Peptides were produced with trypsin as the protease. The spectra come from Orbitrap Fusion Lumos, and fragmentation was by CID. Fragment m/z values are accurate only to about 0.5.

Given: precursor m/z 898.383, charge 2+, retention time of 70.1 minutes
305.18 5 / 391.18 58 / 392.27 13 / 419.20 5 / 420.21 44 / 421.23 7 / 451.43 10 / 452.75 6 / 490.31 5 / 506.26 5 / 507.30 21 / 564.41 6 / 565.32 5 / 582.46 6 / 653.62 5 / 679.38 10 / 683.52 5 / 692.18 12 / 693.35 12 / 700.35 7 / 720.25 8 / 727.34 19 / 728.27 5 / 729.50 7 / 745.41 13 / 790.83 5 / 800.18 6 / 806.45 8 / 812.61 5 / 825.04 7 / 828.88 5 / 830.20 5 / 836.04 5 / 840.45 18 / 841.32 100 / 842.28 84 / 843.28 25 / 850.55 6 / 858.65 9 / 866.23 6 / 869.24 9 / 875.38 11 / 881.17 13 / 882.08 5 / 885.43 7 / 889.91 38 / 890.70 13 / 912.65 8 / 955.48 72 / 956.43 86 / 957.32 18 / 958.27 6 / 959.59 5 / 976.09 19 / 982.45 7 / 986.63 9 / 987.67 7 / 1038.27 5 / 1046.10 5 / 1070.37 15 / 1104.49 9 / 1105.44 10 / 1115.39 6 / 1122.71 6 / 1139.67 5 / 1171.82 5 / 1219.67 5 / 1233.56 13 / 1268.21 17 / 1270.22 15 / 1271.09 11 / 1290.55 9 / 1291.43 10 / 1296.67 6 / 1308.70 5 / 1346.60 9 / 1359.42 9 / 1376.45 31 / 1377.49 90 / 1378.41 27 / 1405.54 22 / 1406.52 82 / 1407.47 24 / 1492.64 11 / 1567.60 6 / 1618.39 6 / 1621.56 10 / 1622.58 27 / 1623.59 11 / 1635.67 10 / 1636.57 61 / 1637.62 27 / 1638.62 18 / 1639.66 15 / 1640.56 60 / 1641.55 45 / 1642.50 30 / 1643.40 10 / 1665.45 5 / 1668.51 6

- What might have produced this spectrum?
  [TMTpro]-DSGYIDC[Methylthio]WDSER (confidence 0.99)

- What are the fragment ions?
  841.32 y_6, 956.43 y_7, 955.48 b_6, 391.18 y_3, 420.21 b_1, 1376.45 y_11, 1405.54 b_9, 507.30 b_2, 727.34 b_4, 957.32 y_7+i, 840.45 b_5, 692.18 y_5, 1492.64 b_10, 1621.56 b_11, 1104.49 b_7, 1359.42 y_11-NH3, 1290.55 b_8, 564.41 b_3, 506.26 y_4, 728.27 b_4+i

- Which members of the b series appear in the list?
  b1, b2, b3, b4, b5, b6, b7, b8, b9, b10 and b11.